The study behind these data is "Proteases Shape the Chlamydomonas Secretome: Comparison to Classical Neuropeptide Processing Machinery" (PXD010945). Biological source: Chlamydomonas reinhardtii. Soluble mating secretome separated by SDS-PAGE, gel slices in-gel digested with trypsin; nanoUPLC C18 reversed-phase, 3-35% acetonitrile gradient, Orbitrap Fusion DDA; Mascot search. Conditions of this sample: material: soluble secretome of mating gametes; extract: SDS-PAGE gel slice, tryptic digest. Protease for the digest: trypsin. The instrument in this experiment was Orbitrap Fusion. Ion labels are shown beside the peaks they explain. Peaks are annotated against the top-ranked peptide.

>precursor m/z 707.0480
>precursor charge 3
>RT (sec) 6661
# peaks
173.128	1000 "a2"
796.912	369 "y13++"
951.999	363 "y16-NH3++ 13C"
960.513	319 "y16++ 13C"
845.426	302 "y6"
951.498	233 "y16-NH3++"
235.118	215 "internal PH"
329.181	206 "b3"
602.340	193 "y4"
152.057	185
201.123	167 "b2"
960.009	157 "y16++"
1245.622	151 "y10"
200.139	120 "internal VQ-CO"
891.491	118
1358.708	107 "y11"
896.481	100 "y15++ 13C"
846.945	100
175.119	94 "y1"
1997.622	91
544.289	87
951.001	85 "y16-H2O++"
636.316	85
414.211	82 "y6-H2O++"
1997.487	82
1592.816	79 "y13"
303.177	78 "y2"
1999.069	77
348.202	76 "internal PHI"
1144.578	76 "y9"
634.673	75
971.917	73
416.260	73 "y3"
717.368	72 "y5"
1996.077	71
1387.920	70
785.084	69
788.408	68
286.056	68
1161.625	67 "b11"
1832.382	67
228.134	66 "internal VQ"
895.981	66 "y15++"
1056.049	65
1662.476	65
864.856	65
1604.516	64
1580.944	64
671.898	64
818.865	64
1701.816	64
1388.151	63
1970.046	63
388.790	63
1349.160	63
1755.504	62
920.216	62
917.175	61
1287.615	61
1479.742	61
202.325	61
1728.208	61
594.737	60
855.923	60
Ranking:
1) TVQVVPHITDAIQDWIQR	very strong
Chemical formula: C95H151N27O28
Calculated monoisotopic mass: 2118.1222 Da
Error: -0.0 ppm
Bonds covered: 13 of 17
Protein: CTP synthase (CHLRE_09g406050v5, A0A2K3DF88)